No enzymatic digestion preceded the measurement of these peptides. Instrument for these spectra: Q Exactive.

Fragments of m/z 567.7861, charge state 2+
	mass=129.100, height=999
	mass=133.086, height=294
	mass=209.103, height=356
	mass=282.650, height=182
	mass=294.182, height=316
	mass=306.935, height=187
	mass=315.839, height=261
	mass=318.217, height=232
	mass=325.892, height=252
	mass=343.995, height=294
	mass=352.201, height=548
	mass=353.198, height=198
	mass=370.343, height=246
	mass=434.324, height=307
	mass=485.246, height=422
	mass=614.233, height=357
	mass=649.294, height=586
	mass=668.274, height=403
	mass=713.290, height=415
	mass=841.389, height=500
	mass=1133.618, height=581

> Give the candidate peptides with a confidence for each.
HAM[Oxidation]EEVKKF
Estimated probability: 0.99
Other possibilities: none close

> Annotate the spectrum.
* 294.182 = y2+
* 209.103 = b2+
* 614.233 = b5+
* 713.290 = b6+
* 841.389 = b7+
* 485.246 = b8++
* 649.294 = b6-CH4SO+

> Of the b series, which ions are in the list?
b2, b5, b6, b7 and b8.

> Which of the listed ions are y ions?
y2.

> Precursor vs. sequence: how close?
The calculated m/z comes out at 567.7842, for an error of +3.3 ppm.

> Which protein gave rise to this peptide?
KH domain-containing, RNA-binding, signal transduction-associated protein 1 (KHDRBS1, Q07666), residues 246 to 254.